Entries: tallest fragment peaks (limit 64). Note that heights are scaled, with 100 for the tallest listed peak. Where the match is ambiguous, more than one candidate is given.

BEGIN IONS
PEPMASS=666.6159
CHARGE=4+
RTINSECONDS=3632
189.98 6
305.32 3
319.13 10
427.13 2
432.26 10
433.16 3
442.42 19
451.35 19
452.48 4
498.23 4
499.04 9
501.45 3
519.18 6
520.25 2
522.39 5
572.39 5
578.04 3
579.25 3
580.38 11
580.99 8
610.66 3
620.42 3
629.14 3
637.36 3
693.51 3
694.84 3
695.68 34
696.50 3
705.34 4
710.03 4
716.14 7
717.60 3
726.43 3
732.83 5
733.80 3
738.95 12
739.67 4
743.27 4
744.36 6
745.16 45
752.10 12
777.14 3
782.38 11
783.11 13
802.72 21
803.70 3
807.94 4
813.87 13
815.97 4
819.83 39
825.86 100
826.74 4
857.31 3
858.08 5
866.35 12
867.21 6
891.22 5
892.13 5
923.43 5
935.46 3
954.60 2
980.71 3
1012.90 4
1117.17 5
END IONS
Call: (+42.01)-M(+15.99)ELSDANLQTLTEYLK(+304.21)K(+304.21)
Match confidence: 99%
Alternatives: none close
Modifications: acetylation on the N-terminus, oxidation on M1, an iTRAQ 8-plex tag on K16 and an iTRAQ 8-plex tag on K17 | Matched intensity: 59% | Backbone bonds with an ion: 13 of 16
Marked peaks:
| m/z | ion |
|---|---|
| 189.98 | b1 |
| 319.13 | b2 |
| 432.26 | b3 |
| 433.16 | b3 isotope |
| 442.42 | y2(2+) |
| 451.35 | y1 |
| 452.48 | y1 isotope |
| 499.04 | y3(2+) |
| 519.18 | b4 |
| 520.25 | b4 isotope |
| 580.38 | y4(2+) |
| 695.68 | y6(2+) |
| 705.34 | b6 |
| 738.95 | y14-18(3+) |
| 745.16 | y14(3+) |
| 752.10 | y7(2+) |
| 802.72 | y8(2+) |
| 825.86 | y16(3+) or b14-18(2+) |
| 866.35 | y9(2+) |

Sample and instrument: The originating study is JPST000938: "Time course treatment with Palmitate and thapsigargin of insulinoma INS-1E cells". The origin of the sample is Rattus rattus. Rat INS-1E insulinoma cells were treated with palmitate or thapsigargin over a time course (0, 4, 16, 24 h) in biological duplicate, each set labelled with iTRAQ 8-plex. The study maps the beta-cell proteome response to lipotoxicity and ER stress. Experimental condition: material: INS-1E insulinoma cells; strain: INS-1E. The protein sample was treated with trypsin for digestion. The measurements used LTQ Orbitrap Velos as the mass spectrometer and CID for fragmentation. Fragment tolerance: 0.5 m/z.